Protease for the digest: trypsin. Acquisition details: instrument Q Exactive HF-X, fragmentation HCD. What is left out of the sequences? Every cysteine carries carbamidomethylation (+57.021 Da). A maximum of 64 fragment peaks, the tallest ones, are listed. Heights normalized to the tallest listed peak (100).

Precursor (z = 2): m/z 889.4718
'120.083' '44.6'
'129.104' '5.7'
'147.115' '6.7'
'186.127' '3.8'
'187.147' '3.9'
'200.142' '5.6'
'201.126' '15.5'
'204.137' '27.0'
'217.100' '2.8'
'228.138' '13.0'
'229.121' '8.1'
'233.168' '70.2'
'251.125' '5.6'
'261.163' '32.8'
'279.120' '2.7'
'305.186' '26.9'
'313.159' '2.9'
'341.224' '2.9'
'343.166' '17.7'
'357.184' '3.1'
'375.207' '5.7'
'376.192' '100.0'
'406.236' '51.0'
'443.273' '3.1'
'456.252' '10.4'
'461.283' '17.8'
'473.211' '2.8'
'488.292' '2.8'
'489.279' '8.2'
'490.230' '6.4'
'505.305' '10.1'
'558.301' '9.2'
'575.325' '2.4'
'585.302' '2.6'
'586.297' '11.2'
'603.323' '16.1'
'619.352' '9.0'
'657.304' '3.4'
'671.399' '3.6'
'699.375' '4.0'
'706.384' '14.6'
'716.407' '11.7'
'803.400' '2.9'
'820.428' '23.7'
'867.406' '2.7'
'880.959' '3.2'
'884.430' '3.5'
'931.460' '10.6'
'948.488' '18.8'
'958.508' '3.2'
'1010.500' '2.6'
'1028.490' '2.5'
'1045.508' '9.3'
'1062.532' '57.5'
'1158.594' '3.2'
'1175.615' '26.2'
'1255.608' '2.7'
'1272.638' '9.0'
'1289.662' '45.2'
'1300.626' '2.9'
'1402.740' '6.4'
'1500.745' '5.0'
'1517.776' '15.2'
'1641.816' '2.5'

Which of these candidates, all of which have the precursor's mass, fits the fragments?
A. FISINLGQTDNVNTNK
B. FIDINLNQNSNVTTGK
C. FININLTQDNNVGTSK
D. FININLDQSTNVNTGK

Candidate B. Compare the matched b and y ions: 5 for A, 20 for B, 5 for C and 10 for D.

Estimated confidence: 99%
Peak identities: Imm-F at 120.083, y1-H2O+ at 129.104, y1+ at 147.115, y2-H2O+ at 186.127, int IN-CO at 200.142, int VT at 201.126, y2+ at 204.137, int IN at 228.138, int ID at 229.121, a2+ at 233.168, b2+ at 261.163, y3+ at 305.186, int INL at 341.224, int DIN at 343.166, b3+ at 376.192, y4+ at 406.236, int IDIN at 456.252, a4+ at 461.283, b4+ at 489.279, y5+ at 505.305, a5+ at 575.325, b5-NH3+ at 586.297, b5+ at 603.323, y6+ at 619.352, b6-NH3+ at 699.375, y7+ at 706.384, b6+ at 716.407, y8-NH3+ at 803.400, y8+ at 820.428, precursor-NH3++ at 880.959, y9-NH3+ at 931.460, y9+ at 948.488, b8+ at 958.508, y10-NH3+ at 1045.508, y10+ at 1062.532, y11-NH3+ at 1158.594, y11+ at 1175.615, y12-NH3+ at 1272.638, y12+ at 1289.662, y13+ at 1402.740, y14-NH3+ at 1500.745, y14+ at 1517.776